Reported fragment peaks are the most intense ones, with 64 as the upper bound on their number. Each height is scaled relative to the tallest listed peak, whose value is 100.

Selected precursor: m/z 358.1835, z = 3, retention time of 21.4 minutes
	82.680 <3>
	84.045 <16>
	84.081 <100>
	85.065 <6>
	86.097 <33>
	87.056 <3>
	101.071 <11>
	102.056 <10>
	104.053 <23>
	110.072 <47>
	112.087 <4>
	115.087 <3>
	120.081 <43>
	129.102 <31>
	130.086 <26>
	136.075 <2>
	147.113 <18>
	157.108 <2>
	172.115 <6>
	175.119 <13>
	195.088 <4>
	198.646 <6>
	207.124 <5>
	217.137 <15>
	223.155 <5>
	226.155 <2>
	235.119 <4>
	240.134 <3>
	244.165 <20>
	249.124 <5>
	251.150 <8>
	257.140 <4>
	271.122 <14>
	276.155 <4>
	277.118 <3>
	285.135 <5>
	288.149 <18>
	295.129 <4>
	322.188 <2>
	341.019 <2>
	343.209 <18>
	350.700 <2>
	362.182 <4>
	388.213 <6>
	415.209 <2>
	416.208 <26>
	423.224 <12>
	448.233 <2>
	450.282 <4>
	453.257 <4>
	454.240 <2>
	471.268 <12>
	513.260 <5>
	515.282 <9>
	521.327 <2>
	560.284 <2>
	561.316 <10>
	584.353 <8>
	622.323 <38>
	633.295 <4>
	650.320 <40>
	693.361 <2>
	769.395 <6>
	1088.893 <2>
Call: MRQPHFEK
Confidence in the match: almost certain, 99%
Other candidates: none found
Elemental formula: C47H73N15O12S
Calculated mass: 1071.5284 Da
Precursor error: +0.3 ppm
Matched intensity: 66%
Cleavages seen: 6 of 7
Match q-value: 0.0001
Stretches of unproven order: M1-R2
Assignments:
	82.680 <3> n/a
	84.045 <16> imm E-18
	84.081 <100> imm K-17
	85.065 <6> n/a
	86.097 <33> n/a
	87.056 <3> n/a
	101.071 <11> imm Q
	102.056 <10> imm E
	104.053 <23> imm M
	110.072 <47> imm H
	112.087 <4> imm R-17
	115.087 <3> n/a
	120.081 <43> imm F
	129.102 <31> y1-18
	130.086 <26> y1-17
	136.075 <2> n/a
	147.113 <18> y1
	157.108 <2> n/a
	172.115 <6> n/a
	175.119 <13> n/a
	195.088 <4> n/a
	198.646 <6> n/a
	207.124 <5> n/a
	217.137 <15> n/a
	223.155 <5> n/a
	226.155 <2> n/a
	235.119 <4> n/a
	240.134 <3> n/a
	244.165 <20> n/a
	249.124 <5> n/a
	251.150 <8> n/a
	257.140 <4> n/a
	271.122 <14> b2-17
	276.155 <4> y2
	277.118 <3> n/a
	285.135 <5> n/a
	288.149 <18> b2
	295.129 <4> n/a
	322.188 <2> n/a
	341.019 <2> n/a
	343.209 <18> n/a
	350.700 <2> n/a
	362.182 <4> n/a
	388.213 <6> a3
	415.209 <2> n/a
	416.208 <26> b3
	423.224 <12> y3
	448.233 <2> n/a
	450.282 <4> n/a
	453.257 <4> n/a
	454.240 <2> n/a
	471.268 <12> n/a
	513.260 <5> b4
	515.282 <9> n/a
	521.327 <2> n/a
	560.284 <2> y4
	561.316 <10> n/a
	584.353 <8> n/a
	622.323 <38> a5
	633.295 <4> b5-17
	650.320 <40> b5
	693.361 <2> n/a
	769.395 <6> n/a
	1088.893 <2> n/a

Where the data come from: Species: Schistosoma mansoni. The sample: material: esophageal fragment; time: adult, 45 days after mouse infection. Proteins were cut into peptides with trypsin.